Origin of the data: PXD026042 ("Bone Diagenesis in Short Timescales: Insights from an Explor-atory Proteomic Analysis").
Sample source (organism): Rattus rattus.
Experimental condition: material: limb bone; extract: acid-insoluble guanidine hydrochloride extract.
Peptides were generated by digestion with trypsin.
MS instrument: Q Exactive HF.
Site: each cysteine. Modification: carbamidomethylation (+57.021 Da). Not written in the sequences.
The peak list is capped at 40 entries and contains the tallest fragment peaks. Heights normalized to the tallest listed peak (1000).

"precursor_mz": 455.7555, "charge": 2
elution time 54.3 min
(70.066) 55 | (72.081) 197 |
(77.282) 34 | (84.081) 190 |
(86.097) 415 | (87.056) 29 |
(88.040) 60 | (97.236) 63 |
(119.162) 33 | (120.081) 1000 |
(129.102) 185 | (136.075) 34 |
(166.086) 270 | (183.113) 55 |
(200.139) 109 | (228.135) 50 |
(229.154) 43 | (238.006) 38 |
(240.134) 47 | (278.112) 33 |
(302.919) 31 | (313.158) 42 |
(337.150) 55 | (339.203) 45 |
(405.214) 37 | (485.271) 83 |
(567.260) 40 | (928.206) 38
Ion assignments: 84.08 (imm. K-NH3); 86.10 (imm. L/I); 87.06 (a1); 120.08 (imm. F); 166.09 (y1); 200.14 (a2); 228.14 (b2); 313.16 (y2); 339.20 (b3-NH3); 485.27 (b4)
Top candidate: NLKEIFF, 0.90
Chemical formula: C45H67N9O11
Calculated mass: 909.4960 Da
Precursor error: +0.5 ppm
Share of listed intensity explained: 67%
Bonds covered: 4 of 6
Precursor neutral mass: 909.496 Da